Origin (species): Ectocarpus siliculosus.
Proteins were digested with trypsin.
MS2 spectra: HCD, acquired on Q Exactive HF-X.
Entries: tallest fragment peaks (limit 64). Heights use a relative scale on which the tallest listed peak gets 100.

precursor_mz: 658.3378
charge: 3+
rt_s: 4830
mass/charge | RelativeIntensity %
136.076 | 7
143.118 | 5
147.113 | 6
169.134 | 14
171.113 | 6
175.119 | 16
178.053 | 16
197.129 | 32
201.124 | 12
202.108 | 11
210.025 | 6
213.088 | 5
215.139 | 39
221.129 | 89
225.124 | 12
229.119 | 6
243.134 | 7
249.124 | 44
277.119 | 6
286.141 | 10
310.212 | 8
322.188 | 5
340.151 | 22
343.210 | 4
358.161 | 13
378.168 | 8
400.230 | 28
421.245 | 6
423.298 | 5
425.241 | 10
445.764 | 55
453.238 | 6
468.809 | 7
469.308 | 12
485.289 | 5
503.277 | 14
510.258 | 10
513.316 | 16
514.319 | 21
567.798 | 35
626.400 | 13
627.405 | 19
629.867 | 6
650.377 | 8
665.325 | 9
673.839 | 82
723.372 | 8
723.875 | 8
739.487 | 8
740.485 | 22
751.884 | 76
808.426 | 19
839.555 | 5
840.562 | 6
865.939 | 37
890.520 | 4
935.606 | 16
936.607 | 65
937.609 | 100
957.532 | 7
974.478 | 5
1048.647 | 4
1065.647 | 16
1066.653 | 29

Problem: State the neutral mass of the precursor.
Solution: Take the m/z, subtract 1.00728, multiply what remains by 3, and you get 1971.992 Da.

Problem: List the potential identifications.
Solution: EIDIGVPDEN[Deamidated]GRLEIFR
Probability: 99%

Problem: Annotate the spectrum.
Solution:
m/z 175.119: y(1)
m/z 215.139: a(2)
m/z 225.124: b(2)-H2O
m/z 243.134: b(2)
m/z 286.141: DIG internal
m/z 322.188: y(2)
m/z 340.151: b(3)-H2O
m/z 358.161: b(3)
m/z 445.764: y(7)^2+
m/z 453.238: b(4)-H2O
m/z 503.277: y(8)^2+
m/z 510.258: b(5)-H2O
m/z 567.798: y(9)^2+
m/z 665.325: y(11)-NH3^2+
m/z 673.839: y(11)^2+
m/z 723.372: y(12)^2+
m/z 723.875: y(12)^2+ iso1
m/z 751.884: y(13)^2+
m/z 808.426: y(14)^2+
m/z 865.939: y(15)^2+
m/z 890.520: y(7)

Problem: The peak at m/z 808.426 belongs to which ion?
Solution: Peak at m/z 808.426, assigned y(14)^2+: the last 14 residues (IGVPDENGRLEIFR), charge 2+.